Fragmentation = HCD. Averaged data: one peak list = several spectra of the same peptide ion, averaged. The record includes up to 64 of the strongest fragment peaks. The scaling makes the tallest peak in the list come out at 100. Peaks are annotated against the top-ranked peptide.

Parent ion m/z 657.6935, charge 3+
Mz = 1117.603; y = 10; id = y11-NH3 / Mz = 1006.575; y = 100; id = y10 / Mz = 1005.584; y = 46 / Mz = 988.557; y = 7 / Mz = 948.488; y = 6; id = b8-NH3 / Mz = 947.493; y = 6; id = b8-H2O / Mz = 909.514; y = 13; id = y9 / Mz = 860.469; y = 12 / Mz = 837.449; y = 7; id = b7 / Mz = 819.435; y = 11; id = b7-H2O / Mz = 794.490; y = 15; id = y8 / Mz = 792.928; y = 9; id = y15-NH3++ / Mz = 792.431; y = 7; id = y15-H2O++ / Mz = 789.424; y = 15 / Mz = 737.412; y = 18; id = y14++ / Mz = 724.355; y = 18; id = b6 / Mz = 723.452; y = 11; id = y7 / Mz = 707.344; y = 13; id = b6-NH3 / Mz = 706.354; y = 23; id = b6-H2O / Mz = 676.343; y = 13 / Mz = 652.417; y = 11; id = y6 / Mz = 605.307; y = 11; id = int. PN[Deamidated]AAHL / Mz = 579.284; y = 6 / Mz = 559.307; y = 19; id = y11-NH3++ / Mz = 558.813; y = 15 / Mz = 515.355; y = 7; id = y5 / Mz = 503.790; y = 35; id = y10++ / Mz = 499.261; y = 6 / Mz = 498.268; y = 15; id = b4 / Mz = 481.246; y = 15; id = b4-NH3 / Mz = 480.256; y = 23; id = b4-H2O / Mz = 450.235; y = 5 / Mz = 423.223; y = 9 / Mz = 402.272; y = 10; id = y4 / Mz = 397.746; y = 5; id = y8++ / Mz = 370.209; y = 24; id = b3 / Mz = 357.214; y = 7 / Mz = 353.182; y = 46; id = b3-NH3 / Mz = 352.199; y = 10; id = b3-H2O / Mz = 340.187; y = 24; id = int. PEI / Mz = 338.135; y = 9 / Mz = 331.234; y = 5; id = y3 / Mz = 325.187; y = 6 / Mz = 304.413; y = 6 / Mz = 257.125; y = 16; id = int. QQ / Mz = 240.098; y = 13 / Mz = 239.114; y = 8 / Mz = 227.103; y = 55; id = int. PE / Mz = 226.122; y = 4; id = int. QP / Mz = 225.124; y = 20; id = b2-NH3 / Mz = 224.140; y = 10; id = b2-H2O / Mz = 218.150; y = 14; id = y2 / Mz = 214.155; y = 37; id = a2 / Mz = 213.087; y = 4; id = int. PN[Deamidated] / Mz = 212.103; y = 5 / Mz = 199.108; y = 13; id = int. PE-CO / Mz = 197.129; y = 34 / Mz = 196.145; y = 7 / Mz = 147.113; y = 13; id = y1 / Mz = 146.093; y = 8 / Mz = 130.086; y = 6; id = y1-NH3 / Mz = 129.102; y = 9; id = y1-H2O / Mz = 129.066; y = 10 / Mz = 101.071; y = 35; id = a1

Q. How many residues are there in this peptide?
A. It has 18 residues.

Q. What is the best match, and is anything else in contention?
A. {"QLQQPEIQPN[Deamidated]AAHLALAK": "confident"}

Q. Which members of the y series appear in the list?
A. y1, y2, y3, y4, y5, y6, y7, y8, y9, y10 and y14.

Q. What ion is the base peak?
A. m/z 1006.575 = y10; the last 10 residues (PNAAHLALAK), charge 1+.